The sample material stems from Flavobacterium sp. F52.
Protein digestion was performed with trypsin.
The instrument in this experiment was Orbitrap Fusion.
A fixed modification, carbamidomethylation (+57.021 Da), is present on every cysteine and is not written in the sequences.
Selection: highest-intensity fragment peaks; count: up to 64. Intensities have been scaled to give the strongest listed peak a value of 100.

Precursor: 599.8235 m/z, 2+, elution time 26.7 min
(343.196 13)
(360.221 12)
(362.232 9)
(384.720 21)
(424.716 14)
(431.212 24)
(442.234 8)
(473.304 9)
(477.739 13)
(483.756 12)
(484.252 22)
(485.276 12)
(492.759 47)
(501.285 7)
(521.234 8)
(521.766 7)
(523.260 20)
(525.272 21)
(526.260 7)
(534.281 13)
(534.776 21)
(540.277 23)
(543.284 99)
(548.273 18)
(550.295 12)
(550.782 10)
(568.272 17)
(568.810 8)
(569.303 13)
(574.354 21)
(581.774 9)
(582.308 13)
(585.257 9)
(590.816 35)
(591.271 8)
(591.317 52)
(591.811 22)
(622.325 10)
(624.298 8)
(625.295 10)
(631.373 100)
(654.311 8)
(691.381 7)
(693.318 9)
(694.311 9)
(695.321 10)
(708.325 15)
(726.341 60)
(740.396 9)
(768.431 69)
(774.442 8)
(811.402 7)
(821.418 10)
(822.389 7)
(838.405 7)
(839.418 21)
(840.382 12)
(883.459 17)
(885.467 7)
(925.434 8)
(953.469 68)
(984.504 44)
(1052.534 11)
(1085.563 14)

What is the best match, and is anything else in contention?
LTTDHGTINVK (99%)

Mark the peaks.
360.221 is y3 | 473.304 is y4 | 574.354 is y5 | 631.373 is y6 | 768.431 is y7 | 384.720 is y7++ | 883.459 is y8 | 442.234 is y8++ | 984.504 is y9 | 492.759 is y9++ | 1085.563 is y10 | 543.284 is y10++ | 431.212 is b4 | 568.272 is b5 | 625.295 is b6 | 726.341 is b7 | 839.418 is b8 | 953.469 is b9 | 1052.534 is b10 | 343.196 is y3-NH3 | 483.756 is y9-H2O++ | 484.252 is y9-NH3++ | 534.281 is y10-H2O++ | 534.776 is y10-NH3++ | 708.325 is b7-H2O | 821.418 is b8-H2O | 540.277 is a5 | 590.816 is prec-H2O++ | 591.317 is prec-NH3++

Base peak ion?
You are looking at y6 at m/z 631.373, which corresponds to the last 6 residues (GTINVK), charge 1+.